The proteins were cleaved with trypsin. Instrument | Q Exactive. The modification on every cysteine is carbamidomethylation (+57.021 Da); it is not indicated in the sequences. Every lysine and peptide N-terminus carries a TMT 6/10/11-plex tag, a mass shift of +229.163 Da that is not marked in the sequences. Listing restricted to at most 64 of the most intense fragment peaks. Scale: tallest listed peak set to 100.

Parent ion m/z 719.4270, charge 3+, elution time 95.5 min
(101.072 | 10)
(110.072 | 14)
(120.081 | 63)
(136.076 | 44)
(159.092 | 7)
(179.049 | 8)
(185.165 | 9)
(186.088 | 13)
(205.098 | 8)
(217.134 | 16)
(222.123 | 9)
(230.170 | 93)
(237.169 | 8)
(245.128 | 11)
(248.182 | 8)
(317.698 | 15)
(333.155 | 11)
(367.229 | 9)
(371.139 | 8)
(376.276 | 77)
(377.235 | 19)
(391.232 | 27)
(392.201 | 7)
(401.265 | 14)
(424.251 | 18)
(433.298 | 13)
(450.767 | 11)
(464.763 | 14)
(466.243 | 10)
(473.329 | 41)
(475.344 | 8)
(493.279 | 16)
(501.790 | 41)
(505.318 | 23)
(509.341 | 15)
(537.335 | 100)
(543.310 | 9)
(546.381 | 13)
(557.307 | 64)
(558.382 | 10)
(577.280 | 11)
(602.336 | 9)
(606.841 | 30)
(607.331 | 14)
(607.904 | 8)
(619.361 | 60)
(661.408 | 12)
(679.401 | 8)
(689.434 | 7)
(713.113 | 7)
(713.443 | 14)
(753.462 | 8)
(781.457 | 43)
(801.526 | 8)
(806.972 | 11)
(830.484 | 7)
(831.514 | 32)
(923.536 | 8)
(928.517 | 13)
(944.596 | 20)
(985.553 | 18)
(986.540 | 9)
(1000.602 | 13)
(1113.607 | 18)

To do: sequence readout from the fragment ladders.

Precursor: m/z 719.4270; charge: 3+; neutral mass: 2155.259 Da.

The y series is read from the C-terminus and starts from water plus a proton (19.018):
y1 376.276: +357.258 = K(+229.16)
y2 505.318: +129.042 = E
y3 619.361: +114.043 = N
y5 831.514: +212.153 = a gap that may be L/I + V (this step gives no order)
y6 944.596: +113.082 = L/I
From the last y ion to the intact peptide (MH+): 1211.67 = a stretch that the mass alone does not identify

In the b series, reading runs from the N-terminus and begins at a proton (1.007):
b1 367.229: +366.222 = H with the terminal +229.16
b2 424.251: +57.022 = G
b3 537.335: +113.084 = L/I
b5 781.457: +244.122 = a gap that may be F + P, or L/I + M (this step gives no order)
b6 928.517: +147.060 = F
b7 985.553: +57.036 = G
b8 1113.607: +128.054 = Q

Given the precursor mass, the b ion at 1113.607 and the y ion at 944.596 break bonds that are 99.07 apart: V

Combined: HGL<244.122>FGQVL<212.153>NEK. These steps give only the mass of each gap. L = Leu or Ile.

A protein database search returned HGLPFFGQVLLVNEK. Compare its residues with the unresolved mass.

PF accounts for the 244.122 gap (calc. 244.121).
LV accounts for the 212.153 gap (calc. 212.152).
Calculated mass 2155.256 Da; observed 2155.259 Da.

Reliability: near certain, 99%
Annotated peaks:
537.335 b3
230.170 whole tag
376.276 y1
557.307 b8++
120.081 imm. F
619.361 y3
781.457 b5
831.514 y5
606.841 b9++
391.232 b5++
505.318 y2
944.596 y6
1113.607 b8
985.553 b7
424.251 b2
493.279 b7++
217.134 internal PF-CO
509.341 a3
317.698 b4++
464.763 b6++
110.072 imm. H
186.088 internal GQ
928.517 b6
245.128 internal PF
577.280 internal PFFGQ
333.155 internal FGQ
101.072 imm. Q
367.229 b1
602.336 y3-NH3
753.462 a5
205.098 internal FG
679.401 y10-H2O++